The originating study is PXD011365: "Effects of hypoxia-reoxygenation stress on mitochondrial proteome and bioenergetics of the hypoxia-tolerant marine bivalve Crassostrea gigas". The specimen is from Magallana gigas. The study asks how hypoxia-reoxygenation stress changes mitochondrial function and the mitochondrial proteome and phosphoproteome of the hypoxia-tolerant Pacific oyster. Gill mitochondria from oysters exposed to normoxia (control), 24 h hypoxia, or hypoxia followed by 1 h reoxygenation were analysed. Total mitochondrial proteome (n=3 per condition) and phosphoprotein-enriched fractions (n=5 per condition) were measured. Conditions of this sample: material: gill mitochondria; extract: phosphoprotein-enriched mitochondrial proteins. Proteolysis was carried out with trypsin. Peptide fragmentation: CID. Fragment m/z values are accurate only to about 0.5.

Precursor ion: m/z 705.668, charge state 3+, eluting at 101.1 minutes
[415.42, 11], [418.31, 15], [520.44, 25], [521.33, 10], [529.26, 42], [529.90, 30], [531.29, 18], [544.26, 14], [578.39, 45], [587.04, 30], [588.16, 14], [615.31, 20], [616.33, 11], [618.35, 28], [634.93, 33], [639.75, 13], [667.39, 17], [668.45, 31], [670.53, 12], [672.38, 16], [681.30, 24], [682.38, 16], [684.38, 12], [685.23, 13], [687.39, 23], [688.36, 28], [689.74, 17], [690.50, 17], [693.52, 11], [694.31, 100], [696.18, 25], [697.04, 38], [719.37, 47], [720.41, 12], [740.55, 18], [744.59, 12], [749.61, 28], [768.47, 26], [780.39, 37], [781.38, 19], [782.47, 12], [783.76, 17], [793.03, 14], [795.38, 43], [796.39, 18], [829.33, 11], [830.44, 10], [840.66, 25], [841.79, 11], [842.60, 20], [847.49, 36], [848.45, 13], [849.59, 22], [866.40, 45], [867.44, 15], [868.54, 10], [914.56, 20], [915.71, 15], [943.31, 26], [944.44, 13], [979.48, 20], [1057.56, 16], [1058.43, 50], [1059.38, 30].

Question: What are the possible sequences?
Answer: HNENWVYDPIQTSLENR
Probability correct: 99%

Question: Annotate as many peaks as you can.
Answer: 418.31 y3 | 529.26 y9++ | 531.29 y4 | 578.39 b9++ | 587.04 y10++ | 618.35 y5 | 634.93 b10++ | 668.45 y11++ | 681.30 b5 | 719.37 y6 | 720.41 y6 isotope | 749.61 b12++ | 780.39 b6 | 781.38 b6 isotope | 793.03 b13++ | 847.49 y7 | 848.45 y7 isotope | 849.59 b14++ | 1057.56 y9 | 1058.43 b8 | 1059.38 b8 isotope

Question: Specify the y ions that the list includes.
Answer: y3, y4, y5, y6, y7, y9, y10 and y11.

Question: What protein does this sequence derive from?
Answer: Lipoxygenase domain-containing protein (A0A8W8JC54), residues 84 to 100.

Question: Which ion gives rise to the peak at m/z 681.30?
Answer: The ion at m/z 681.30 is b5, corresponding to the first 5 residues (HNENW), charge 1+.